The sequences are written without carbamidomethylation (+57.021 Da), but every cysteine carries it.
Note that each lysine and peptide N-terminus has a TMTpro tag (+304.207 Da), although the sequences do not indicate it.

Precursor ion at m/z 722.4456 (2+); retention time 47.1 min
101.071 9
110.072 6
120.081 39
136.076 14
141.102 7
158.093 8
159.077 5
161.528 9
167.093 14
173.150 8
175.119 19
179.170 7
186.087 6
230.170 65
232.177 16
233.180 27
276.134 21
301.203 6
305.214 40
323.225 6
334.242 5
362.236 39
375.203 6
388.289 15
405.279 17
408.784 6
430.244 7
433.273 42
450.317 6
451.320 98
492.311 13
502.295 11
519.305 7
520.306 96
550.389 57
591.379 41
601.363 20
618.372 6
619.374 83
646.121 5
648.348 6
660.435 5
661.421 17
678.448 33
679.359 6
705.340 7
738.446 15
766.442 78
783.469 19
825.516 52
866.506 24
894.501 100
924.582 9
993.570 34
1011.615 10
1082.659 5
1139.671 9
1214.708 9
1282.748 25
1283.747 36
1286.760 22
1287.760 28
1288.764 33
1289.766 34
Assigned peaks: 451.320 y1 +K, 550.389 y2 +V, 678.448 y3 +Q, 825.516 y4 +F, 924.582 y5 +V, 1011.615 y6 +S, 1082.659 y7 +A, 362.236 b1 +G, 433.273 b2 +A, 520.306 b3 +S, 619.374 b4 +V, 766.442 b5 +F, 894.501 b6 +Q, 993.570 b7 +V, 660.435 y3-H2O, 661.421 y3-NH3, 502.295 b3-H2O, 601.363 b4-H2O, 334.242 a1, 405.279 a2, 492.311 a3, 591.379 a4, 738.446 a5, 866.506 a6, 159.077 int AS, 276.134 int FQ, 375.203 int VFQ, 101.071 imm(Q), 120.081 imm(F), 305.214 intact tag
Call: GASVFQVK
Conf.: 99%
Molecular formula: C54[13C]14H112N12[15N]4O17
Monoisotopic mass: 1442.8742 Da
Matched intensity: 67%
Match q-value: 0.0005
Protein match: m-AAA protease-interacting protein 1, mitochondrial (MAIP1, Q8WWC4)
Protein positions: 242-249
Protein's organism: Homo sapiens

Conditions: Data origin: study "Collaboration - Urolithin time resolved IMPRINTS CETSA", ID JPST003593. The specimen is from Homo sapiens. Time-resolved IMPRINTS-CETSA was used to profile changes in protein thermal stability and abundance in HEK293 cells treated with urolithin. Cells from three biological replicates treated with DMSO or urolithin for 30 min, 2 h, 6 h and 12 h were heated and multiplexed with TMT16 labels, and each multiplex was fractionated before LC-MS. Recorded for this sample: strain: HEK293; material: cells; fraction: 18. Protease used: trypsin. The peptide ions were fragmented by HCD; the mass spectrometer was Q Exactive.